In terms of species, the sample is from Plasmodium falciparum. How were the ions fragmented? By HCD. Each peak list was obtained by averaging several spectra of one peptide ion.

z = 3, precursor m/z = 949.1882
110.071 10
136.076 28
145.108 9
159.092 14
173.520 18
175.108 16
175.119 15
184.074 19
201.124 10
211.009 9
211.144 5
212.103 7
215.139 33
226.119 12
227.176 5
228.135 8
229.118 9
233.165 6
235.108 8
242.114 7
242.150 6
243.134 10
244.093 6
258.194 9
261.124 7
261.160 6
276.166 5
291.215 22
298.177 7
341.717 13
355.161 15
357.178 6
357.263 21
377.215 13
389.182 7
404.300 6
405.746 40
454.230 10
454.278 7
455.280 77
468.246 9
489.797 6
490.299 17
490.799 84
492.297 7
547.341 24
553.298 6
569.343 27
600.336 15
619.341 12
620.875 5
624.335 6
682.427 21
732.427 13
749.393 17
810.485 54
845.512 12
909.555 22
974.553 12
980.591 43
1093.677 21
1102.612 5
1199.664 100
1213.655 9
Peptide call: [+144.1021]-LVPDIQVALFSATM[+15.9949]PQEILELTTR
Est. probability: 0.99
Calculated monoisotopic mass: 2844.5429 Da
Explained intensity: 56%
Residues whose order the peaks leave open: P3-D4, F10-M14
Fragment annotation:
* 175.119 = y(1)
* 276.166 = y(2)
* 377.215 = y(3)
* 490.299 = y(4)
* 619.341 = y(5)
* 732.427 = y(6)
* 845.512 = y(7)
* 974.553 = y(8)
* 1102.612 = y(9)
* 1199.664 = y(10)
* 600.336 = y(10)(2+)
* 258.194 = b(1)
* 357.263 = b(2)
* 569.343 = b(4)
* 682.427 = b(5)
* 810.485 = b(6)
* 909.555 = b(7)
* 980.591 = b(8)
* 1093.677 = b(9)
* 201.124 = DI-CO internal
* 215.139 = LT internal
* 226.119 = PQ internal
* 227.176 = IL internal
* 228.135 = QV internal
* 229.118 = DI internal
* 233.165 = LF-CO internal
* 235.108 = FS internal
* 242.150 = IQ internal
* 243.134 = EI internal
* 261.160 = LF internal
* 355.161 = PQE internal
* 357.178 = DIQ internal
* 454.230 = PDIQ internal
* 468.246 = PQEI internal
* 553.298 = PDIQV internal
* 624.335 = PDIQVA internal
* 145.108 = intact tag